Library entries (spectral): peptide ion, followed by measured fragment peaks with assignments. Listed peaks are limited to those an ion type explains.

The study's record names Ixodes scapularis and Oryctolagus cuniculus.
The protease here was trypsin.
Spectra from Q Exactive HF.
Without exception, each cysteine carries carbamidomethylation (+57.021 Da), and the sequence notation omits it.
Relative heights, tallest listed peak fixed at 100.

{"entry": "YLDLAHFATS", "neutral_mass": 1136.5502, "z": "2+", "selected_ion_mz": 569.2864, "ions": [[861.409, 5, "y8"], [843.405, 1, "y8-H2O"], [746.389, 1, "y7"], [633.302, 1, "y6"], [562.267, 2, "y5"], [437.217, 4, "internal DLAH"], [427.212, 1, "internal AHFA"], [392.184, 7, "b3"], [356.174, 3, "internal AHF"], [322.190, 4, "internal LAH"], [285.136, 2, "internal HF"], [277.156, 10, "b2"], [249.161, 70, "a2"], [229.120, 4, "internal LD"], [209.105, 2, "internal AH"], [207.099, 9, "y2"], [201.125, 22, "internal LD-CO"], [189.088, 5, "y2-H2O"], [136.077, 100, "imm. Y"], [120.082, 10, "imm. F"], [110.072, 9, "imm. H"], [106.051, 9, "y1"], [88.040, 2, "y1-H2O"], [86.097, 24, "imm. L/I"]]}
Confidence in the match: 99%

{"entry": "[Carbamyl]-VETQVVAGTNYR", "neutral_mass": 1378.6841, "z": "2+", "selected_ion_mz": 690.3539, "ions": [[879.477, 42, "y8"], [780.404, 100, "y7"], [681.336, 96, "y6"], [610.299, 90, "y5"], [600.303, 45, "b5"], [553.273, 16, "y4"], [501.232, 28, "b4"], [483.224, 26, "b4-H2O"], [458.227, 11, "internal ETQV"], [452.231, 17, "y3"], [373.172, 30, "b3"], [359.158, 15, "internal ETQ"], [355.163, 33, "b3-H2O"], [341.149, 22, "internal ETQ-H2O"], [338.184, 26, "y2"], [329.185, 12, "internal TQV"], [272.126, 42, "b2"], [230.115, 32, "internal TQ"], [175.120, 33, "y1"], [143.083, 56, "b1"], [136.077, 26, "imm. Y"], [115.088, 52, "a1"], [101.072, 13, "imm. Q"]]}
Confidence in the match: 90%

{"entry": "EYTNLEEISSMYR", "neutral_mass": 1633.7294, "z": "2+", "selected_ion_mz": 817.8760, "ions": [[1342.633, 13, "y11"], [1241.594, 15, "y10"], [1127.541, 24, "y9"], [1014.464, 100, "y8"], [996.455, 16, "y8-H2O"], [885.421, 70, "y7"], [867.407, 10, "y7-H2O"], [756.376, 54, "y6"], [643.291, 91, "y5"], [603.282, 30, "b5-H2O"], [556.259, 33, "y4"], [491.185, 10, "b4-NH3"], [490.197, 15, "b4-H2O"], [469.227, 10, "y3"], [458.229, 15, "internal TNLE"], [376.152, 20, "b3-H2O"], [338.184, 17, "y2"], [329.185, 10, "internal TNL"], [293.116, 13, "b2"], [275.105, 19, "b2-H2O"], [265.120, 51, "a2"], [228.136, 18, "internal NL"], [216.100, 27, "internal TN"], [201.125, 10, "internal IS"], [200.141, 12, "internal NL-CO"], [175.120, 26, "y1"], [136.077, 46, "imm. Y"]]}
Confidence in the match: 99%